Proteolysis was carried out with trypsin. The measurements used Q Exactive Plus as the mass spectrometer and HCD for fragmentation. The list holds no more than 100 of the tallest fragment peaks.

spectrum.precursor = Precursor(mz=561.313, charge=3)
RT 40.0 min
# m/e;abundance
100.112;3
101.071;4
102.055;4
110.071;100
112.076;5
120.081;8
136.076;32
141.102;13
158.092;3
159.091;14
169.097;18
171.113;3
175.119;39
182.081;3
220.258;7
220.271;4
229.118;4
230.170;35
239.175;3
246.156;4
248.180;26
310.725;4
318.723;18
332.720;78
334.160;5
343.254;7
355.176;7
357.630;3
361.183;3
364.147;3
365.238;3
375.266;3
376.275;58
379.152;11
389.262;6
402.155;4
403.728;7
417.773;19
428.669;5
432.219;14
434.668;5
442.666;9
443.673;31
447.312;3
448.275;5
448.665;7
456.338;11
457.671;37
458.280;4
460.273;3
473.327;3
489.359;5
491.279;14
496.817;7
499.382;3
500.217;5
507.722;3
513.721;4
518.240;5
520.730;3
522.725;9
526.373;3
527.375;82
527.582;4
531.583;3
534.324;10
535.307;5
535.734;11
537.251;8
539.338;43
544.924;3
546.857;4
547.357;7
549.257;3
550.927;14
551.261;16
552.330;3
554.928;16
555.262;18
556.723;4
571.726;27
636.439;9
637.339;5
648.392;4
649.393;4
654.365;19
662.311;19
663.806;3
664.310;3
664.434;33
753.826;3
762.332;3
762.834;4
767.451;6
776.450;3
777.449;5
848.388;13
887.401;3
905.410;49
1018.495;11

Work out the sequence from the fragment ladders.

For the precursor at m/z 561.313 in charge state 3+, the neutral mass is 1680.917 Da.

Series: y; read from: C-terminus; start: water plus a proton (19.018):
y1 175.119: +156.101 = R
y? 361.183: +186.064 = a mass that would fit W, or A + D, or E + G
y? 432.219: +71.036 = A
y? 662.311: +230.092 = a mass that would fit E + T, or M + V
y? 848.388: +186.077 = W
y? 905.410: +57.022 = G
y? 1018.495: +113.085 = L/I
From the last y ion to the intact peptide (MH+): 663.43 = residues not identified by this step

b ions, from the N-terminus, starting at a proton (1.007):
b1 343.254: +342.247 = L/I with the terminal +229.16
b2 456.338: +113.084 = L/I
b3 527.375: +71.037 = A
b4 664.434: +137.059 = H

That gives [TMT6plex]-LLAHLGW<gap 230.092>A<gap 186.064>R; these steps do not settle the rest. L is written for L/I.

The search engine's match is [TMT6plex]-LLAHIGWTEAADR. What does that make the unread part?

TE weighs 230.090, for the gap of 230.092.
AD weighs 186.064, for the gap of 186.064.
Calculated mass 1680.915 Da; observed 1680.917 Da.

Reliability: secure, 99%
Assigned peaks: y1+ at 175.12; y3+ at 361.18; y4+ at 432.22; y6+ at 662.31; y7+ at 848.39; y8+ at 905.41; y9+ at 1018.50; b1+ at 343.25; b2+ at 456.34; b3+ at 527.38; b4+ at 664.43; b4++ at 332.72; b5++ at 389.26; b6++ at 417.77; y1-NH3+ at 158.09; y8-H2O+ at 887.40; b8-H2O++ at 552.33; a3+ at 499.38; a4+ at 636.44; internal IG at 171.11; imm E at 102.06; imm H at 110.07; imm W at 159.09; whole tag at 230.17